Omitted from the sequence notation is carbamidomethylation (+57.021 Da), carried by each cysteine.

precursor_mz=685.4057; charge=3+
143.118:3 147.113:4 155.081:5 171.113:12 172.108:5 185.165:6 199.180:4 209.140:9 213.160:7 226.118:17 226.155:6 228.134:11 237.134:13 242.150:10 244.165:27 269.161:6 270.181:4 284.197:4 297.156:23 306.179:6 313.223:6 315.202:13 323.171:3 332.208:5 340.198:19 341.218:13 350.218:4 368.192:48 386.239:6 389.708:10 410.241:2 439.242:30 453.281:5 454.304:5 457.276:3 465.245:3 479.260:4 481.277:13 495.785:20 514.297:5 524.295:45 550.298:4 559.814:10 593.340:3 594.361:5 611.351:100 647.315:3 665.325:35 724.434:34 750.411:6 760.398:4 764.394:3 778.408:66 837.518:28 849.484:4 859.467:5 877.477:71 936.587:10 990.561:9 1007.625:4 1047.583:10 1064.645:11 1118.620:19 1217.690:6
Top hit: HVLEADLVIGAVLIPGAAAPK
Est. probability: 99%
Formula: C95H160N24O26 | Calculated mass: 2053.1936 Da | Mass error: +0.8 ppm | Matched intensity: 91% | Backbone bonds with an ion: 19 of 20 | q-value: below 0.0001 | Taxon: Aliivibrio salmonicida | Measured neutral mass: 2053.195 Da | Order taken from the database: H1-V2
Assignments:
143.118: int IG-CO
147.113: y1
155.081: int PG
171.113: int IG
185.165: int VL-CO
209.140: a2
213.160: int VL
226.118: int PGA
226.155: y2-H2O
228.134: int GAV
237.134: b2
242.150: int IGA
244.165: y2
270.181: int VIG
284.197: int AVL
297.156: int PGAA
306.179: y7^2
315.202: y3
332.208: b3-H2O
341.218: int VIGA
350.218: b3
368.192: int PGAAA
386.239: y4
389.708: b7^2
439.242: b8^2
457.276: y5
465.245: int PGAAAP
479.260: b4
495.785: b9^2
514.297: y6
524.295: b10^2
550.298: b5
559.814: b11^2
611.351: y7
647.315: b6-H2O
665.325: b6
724.434: y8
750.411: a7
760.398: b7-H2O
778.408: b7
837.518: y9
849.484: a8
859.467: b8-H2O
877.477: b8
936.587: y10
990.561: b9
1007.625: y11
1047.583: b10
1064.645: y12
1118.620: b11
1217.690: b12

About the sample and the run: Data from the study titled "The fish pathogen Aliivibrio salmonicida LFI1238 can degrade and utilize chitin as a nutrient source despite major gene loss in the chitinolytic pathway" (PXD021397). The sample was taken from Aliivibrio salmonicida LFI1238. Sample conditions: strain: LFI1238; medium: minimal medium with 1% beta-chitin as sole carbon source; time: mid-exponential phase. The protein sample was treated with trypsin for digestion. MS instrument: Q Exactive | fragmentation: HCD.